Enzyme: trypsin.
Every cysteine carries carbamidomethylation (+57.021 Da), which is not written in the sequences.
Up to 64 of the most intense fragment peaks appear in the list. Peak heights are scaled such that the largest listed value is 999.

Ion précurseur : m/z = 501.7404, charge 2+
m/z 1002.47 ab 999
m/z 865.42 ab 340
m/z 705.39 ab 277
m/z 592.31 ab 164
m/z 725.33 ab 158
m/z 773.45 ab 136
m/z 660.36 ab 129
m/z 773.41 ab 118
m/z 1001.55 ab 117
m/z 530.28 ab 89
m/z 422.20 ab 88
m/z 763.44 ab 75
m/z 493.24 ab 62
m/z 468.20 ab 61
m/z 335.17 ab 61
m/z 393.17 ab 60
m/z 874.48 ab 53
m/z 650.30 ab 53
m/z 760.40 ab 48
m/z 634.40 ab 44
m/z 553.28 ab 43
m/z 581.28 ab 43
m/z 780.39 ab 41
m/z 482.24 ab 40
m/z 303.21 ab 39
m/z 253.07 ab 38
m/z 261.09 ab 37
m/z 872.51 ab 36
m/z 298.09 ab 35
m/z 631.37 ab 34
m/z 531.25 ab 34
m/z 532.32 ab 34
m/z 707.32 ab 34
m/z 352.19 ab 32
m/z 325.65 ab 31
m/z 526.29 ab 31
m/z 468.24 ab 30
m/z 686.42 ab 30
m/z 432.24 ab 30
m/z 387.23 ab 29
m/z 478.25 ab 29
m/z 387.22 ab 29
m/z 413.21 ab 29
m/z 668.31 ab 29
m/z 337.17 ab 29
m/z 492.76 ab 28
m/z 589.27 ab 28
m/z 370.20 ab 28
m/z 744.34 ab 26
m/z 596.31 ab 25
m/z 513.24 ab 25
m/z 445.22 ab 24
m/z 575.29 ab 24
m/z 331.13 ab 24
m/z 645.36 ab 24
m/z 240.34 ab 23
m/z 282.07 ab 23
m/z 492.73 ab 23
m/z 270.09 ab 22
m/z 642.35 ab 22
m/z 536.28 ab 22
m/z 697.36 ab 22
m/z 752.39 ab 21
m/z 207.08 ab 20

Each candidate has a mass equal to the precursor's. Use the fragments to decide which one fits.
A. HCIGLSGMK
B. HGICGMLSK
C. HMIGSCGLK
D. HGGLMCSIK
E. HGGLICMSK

Chosen: A (HCIGLSGMK). Count of matched b and y ions: 10 for A, 2 for B, 1 for C, 1 for D and 1 for E.

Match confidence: confident
Interpreted peaks: 298.09 = b2, 325.65 = b6-H2O^2+, 335.17 = y3, 393.17 = b3-H2O, 422.20 = y4, 468.20 = b4, 492.73 = precursor-H2O^2+, 493.24 = precursor-NH3^2+, 553.28 = a5, 575.29 = y6-NH3, 581.28 = b5, 592.31 = y6, 650.30 = b6-H2O, 668.31 = b6, 705.39 = y7, 707.32 = b7-H2O, 725.33 = b7, 865.42 = y8, 1002.47 = precursor